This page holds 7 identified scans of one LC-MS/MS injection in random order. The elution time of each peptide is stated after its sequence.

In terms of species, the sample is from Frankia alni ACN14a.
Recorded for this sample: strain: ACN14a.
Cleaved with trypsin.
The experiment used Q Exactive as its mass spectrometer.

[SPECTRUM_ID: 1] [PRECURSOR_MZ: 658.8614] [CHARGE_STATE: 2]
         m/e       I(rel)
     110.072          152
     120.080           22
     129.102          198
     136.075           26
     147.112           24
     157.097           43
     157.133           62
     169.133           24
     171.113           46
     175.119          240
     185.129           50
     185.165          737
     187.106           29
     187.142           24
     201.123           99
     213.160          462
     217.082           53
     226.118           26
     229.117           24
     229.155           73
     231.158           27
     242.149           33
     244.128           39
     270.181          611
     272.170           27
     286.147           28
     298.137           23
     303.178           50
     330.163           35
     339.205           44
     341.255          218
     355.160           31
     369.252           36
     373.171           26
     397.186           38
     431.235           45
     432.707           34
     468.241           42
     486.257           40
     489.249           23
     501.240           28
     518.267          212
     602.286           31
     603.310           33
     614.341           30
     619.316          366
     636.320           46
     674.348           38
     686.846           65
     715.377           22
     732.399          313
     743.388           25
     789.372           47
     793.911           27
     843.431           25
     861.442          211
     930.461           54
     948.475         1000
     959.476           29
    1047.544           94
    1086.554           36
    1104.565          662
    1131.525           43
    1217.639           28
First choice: VLGVSELTSQQR
Est. probability: 99%
Explained peaks: [(948.475, "y8"), (185.165, "a2"), (1104.565, "y10"), (270.181, "b3"), (213.160, "b2"), (619.316, "y5"), (732.399, "y6"), (175.119, "y1"), (341.255, "a4"), (518.267, "y4"), (861.442, "y7"), (129.102, "internal GV-CO"), (1047.544, "y9"), (930.461, "y8-H2O"), (217.082, "internal SE"), (303.178, "y2"), (171.113, "internal LG"), (431.235, "y3"), (157.097, "internal GV"), (244.128, "internal GVS"), (369.252, "b4"), (1086.554, "y10-H2O"), (330.163, "internal SEL"), (602.286, "y5-NH3"), (187.106, "internal VS"), (501.240, "y4-NH3"), (1217.639, "y11"), (286.147, "y2-NH3"), (373.171, "internal GVSE"), (226.118, "internal GVS-H2O"), (843.431, "y7-H2O"), (715.377, "y6-NH3")]
RT: 39.0 min

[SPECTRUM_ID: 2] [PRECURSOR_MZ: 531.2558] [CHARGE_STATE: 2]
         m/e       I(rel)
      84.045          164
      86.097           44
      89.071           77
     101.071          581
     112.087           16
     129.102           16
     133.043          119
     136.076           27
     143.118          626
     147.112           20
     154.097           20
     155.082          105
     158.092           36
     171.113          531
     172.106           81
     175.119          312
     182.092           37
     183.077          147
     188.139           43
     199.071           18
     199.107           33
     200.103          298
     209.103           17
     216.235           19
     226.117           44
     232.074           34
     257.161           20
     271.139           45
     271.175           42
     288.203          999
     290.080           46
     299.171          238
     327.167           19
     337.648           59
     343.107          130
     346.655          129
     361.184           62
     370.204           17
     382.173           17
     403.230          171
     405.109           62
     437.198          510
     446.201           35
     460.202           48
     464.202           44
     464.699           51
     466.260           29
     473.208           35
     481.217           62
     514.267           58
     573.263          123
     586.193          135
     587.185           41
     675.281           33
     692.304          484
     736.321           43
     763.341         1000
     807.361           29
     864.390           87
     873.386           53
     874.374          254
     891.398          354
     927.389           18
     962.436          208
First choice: VAQAC[+57.0215]EDLR
Est. probability: 99%
Explained peaks: [(763.341, "y6"), (288.203, "y2"), (143.118, "a2"), (101.071, "immonium Q"), (171.113, "b2"), (437.198, "y7-H2O++"), (692.304, "y5"), (891.398, "y7"), (175.119, "y1"), (200.103, "internal AQ"), (874.374, "y7-NH3"), (299.171, "b3"), (962.436, "y8"), (403.230, "y3"), (84.045, "immonium E-H2O"), (346.655, "y5++"), (133.043, "immonium C(cam)"), (405.109, "internal C[+57.0215]ED"), (337.648, "y5-H2O++"), (514.267, "y4-H2O"), (873.386, "y7-H2O"), (290.080, "internal C[+57.0215]E"), (271.139, "internal AQA"), (86.097, "immonium L/I"), (271.175, "a3"), (158.092, "y1-NH3"), (446.201, "y7++"), (473.208, "y8-NH3++"), (232.074, "internal AC[+57.0215]"), (675.281, "y5-NH3"), (370.204, "b4"), (382.173, "y6++"), (112.087, "immonium R-NH3")]
RT: 18.3 min

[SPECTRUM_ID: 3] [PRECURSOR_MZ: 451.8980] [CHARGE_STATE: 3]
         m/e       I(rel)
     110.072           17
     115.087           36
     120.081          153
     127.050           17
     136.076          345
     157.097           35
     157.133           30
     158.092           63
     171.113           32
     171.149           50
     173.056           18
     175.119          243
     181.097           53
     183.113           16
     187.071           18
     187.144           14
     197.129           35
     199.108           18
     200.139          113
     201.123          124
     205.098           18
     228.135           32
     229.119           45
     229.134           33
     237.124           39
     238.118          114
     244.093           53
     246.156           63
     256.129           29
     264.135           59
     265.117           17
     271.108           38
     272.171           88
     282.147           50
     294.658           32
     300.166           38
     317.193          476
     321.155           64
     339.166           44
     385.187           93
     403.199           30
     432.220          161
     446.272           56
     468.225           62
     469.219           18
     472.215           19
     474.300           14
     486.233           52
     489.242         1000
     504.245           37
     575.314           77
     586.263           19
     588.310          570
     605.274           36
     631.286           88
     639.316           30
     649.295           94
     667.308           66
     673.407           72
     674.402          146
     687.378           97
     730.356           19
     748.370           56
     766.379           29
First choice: FGPTTYVVGDAAR
Est. probability: 99%
Explained peaks: [(489.242, "y5"), (588.310, "y6"), (317.193, "y3"), (136.076, "immonium Y"), (175.119, "y1"), (432.220, "y4"), (120.081, "immonium F"), (238.118, "internal GPT-H2O"), (687.378, "y7"), (649.295, "b6-H2O"), (385.187, "b4-H2O"), (667.308, "b6"), (158.092, "y1-NH3"), (246.156, "y2"), (748.370, "b7-H2O"), (181.097, "internal PT-H2O"), (244.093, "internal GDA"), (486.233, "b5-H2O"), (237.124, "internal TY-CO"), (300.166, "y3-NH3"), (504.245, "b5"), (157.097, "internal VG"), (294.658, "y6++"), (171.113, "internal PT-CO"), (639.316, "a6"), (403.199, "b4"), (766.379, "b7"), (256.129, "internal GPT"), (472.215, "y5-NH3"), (187.071, "internal DA"), (205.098, "b2"), (173.056, "internal GD"), (199.108, "internal PT"), (265.117, "internal TY")]
RT: 41.0 min

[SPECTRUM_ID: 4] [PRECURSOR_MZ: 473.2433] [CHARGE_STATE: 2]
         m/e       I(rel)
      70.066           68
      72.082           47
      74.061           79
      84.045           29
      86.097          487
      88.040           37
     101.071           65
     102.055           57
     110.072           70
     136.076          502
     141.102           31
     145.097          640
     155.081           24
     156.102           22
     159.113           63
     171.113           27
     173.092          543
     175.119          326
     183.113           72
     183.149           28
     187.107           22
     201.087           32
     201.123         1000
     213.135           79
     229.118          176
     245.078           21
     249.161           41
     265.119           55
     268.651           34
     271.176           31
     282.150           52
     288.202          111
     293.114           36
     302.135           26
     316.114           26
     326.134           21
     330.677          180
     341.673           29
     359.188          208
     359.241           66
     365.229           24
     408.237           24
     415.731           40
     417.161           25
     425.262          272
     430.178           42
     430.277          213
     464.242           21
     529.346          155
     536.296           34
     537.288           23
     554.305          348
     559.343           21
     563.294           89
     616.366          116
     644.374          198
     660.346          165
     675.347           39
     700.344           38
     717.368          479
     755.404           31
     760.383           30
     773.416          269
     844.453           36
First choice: DLYEHIR
Est. probability: 99%
Explained peaks: [(201.123, "a2"), (136.076, "immonium Y"), (86.097, "immonium L/I"), (717.368, "y5"), (554.305, "y4"), (175.119, "y1"), (425.262, "y3"), (359.188, "y5++"), (229.118, "b2"), (288.202, "y2"), (110.072, "immonium H"), (102.055, "immonium E"), (265.119, "internal YE-CO"), (415.731, "y6++"), (700.344, "y5-NH3"), (88.040, "a1"), (293.114, "internal YE"), (268.651, "y4-H2O++"), (536.296, "y4-H2O"), (271.176, "y2-NH3"), (84.045, "immonium E-H2O"), (408.237, "y3-NH3"), (464.242, "prec-H2O++")]
Looks chimeric with: TAEDVAALR/2 at m/z 473.25, with b2 173.092, b3 302.135, y3 359.241, b4 417.161, y4 430.277, y5 529.346, y6 644.374, y7 773.416, y8 844.453
RT: 26.4 min

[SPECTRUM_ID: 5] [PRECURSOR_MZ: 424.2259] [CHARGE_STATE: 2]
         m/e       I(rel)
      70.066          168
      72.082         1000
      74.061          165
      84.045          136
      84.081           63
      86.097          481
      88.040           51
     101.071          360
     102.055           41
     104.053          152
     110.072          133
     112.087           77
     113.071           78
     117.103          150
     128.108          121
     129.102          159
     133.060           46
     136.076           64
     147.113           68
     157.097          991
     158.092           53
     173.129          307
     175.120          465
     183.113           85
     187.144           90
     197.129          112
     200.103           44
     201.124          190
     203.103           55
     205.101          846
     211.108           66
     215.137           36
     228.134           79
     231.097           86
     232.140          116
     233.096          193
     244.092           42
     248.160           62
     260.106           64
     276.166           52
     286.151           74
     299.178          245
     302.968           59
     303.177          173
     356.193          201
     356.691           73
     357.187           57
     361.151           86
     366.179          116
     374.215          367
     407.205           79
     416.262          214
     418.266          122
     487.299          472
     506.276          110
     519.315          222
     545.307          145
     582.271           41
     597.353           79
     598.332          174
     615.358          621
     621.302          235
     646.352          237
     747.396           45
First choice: TMQIAQR
Est. probability: 99%
Explained peaks: [(205.101, "a2"), (615.358, "y5"), (86.097, "immonium L/I"), (487.299, "y4"), (175.120, "y1"), (374.215, "y3"), (101.071, "immonium Q"), (233.096, "b2"), (598.332, "y5-NH3"), (303.177, "y2"), (74.061, "a1"), (104.053, "immonium M"), (84.045, "immonium Q-NH3"), (361.151, "b3"), (112.087, "immonium R-NH3"), (286.151, "y2-NH3"), (357.187, "y3-NH3"), (158.092, "y1-NH3")]
RT: 17.9 min

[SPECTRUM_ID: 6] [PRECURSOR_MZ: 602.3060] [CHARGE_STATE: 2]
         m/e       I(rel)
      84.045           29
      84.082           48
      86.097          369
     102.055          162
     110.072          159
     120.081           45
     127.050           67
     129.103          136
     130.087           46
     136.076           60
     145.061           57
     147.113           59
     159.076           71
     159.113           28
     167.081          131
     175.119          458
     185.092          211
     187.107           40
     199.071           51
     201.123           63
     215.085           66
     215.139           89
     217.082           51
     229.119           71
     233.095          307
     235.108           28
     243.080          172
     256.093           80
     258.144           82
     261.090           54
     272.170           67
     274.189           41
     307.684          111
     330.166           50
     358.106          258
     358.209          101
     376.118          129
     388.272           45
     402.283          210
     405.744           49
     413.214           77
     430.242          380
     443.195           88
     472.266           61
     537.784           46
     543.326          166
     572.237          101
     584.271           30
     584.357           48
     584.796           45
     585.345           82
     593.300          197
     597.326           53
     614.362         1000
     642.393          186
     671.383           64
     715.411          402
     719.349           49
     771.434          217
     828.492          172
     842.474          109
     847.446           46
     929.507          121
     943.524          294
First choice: EMDLTPDKVR
Est. probability: 99%
Explained peaks: [(614.362, "y5"), (175.119, "y1"), (715.411, "y6"), (86.097, "immonium L/I"), (233.095, "a2"), (943.524, "y8"), (358.106, "b3-H2O"), (402.283, "y3"), (593.300, "prec-H2O++"), (828.492, "y7"), (243.080, "b2-H2O"), (102.055, "a1"), (376.118, "b3"), (307.684, "y5++"), (358.209, "y6++"), (572.237, "b5-H2O"), (215.139, "internal LT"), (229.119, "internal DL"), (201.123, "internal DL-CO"), (472.266, "y8++"), (261.090, "b2"), (330.166, "internal DLT"), (405.744, "y7-H2O++"), (84.082, "immonium K-NH3"), (537.784, "y9++"), (274.189, "y2"), (84.045, "immonium E-H2O")]
Looks chimeric with: GSESAEVIPTGR/2 at m/z 601.80, with b2 145.061, y4 430.242, y5 543.326, y6 642.393, y7 771.434, y8 842.474, y9 929.507
RT: 27.7 min

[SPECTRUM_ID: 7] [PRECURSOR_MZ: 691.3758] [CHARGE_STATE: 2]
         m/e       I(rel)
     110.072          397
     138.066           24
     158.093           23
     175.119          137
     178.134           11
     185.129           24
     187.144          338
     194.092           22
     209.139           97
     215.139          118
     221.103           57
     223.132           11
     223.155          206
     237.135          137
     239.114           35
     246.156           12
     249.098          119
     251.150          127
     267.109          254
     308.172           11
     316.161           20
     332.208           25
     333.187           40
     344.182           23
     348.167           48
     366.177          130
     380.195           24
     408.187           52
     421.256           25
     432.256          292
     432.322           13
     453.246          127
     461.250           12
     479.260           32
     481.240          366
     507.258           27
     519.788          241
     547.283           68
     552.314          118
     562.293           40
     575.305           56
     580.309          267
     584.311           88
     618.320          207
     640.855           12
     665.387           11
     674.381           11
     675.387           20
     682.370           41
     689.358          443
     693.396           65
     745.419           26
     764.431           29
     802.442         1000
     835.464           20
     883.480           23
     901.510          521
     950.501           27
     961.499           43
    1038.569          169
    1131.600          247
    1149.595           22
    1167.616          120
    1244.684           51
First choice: TIEHVLAADVSAR
Est. probability: 99%
Explained peaks: [(802.442, "y8"), (901.510, "y9"), (689.358, "y7"), (110.072, "immonium H"), (481.240, "b4"), (187.144, "a2"), (432.256, "y4"), (580.309, "b5"), (267.109, "internal EH"), (519.788, "y10++"), (618.320, "y6"), (1038.569, "y10"), (175.119, "y1"), (237.135, "internal HV"), (366.177, "internal EHV"), (453.246, "a4"), (1167.616, "y11"), (249.098, "internal EH-H2O"), (215.139, "b2"), (552.314, "a5"), (209.139, "internal HV-CO"), (584.311, "y11++"), (547.283, "y5"), (693.396, "b6"), (575.305, "y11-H2O++"), (348.167, "internal EHV-H2O"), (682.370, "prec-H2O++"), (562.293, "b5-H2O"), (333.187, "y3"), (239.114, "internal EH-CO"), (479.260, "internal IEHV"), (764.431, "b7"), (950.501, "b9"), (421.256, "internal HVLA"), (185.129, "internal LA"), (380.195, "internal IEH"), (158.093, "y1-NH3"), (344.182, "b3"), (1149.595, "y11-H2O"), (835.464, "b8"), (675.387, "b6-H2O"), (316.161, "y3-NH3"), (246.156, "y2"), (640.855, "y12++")]
RT: 33.9 min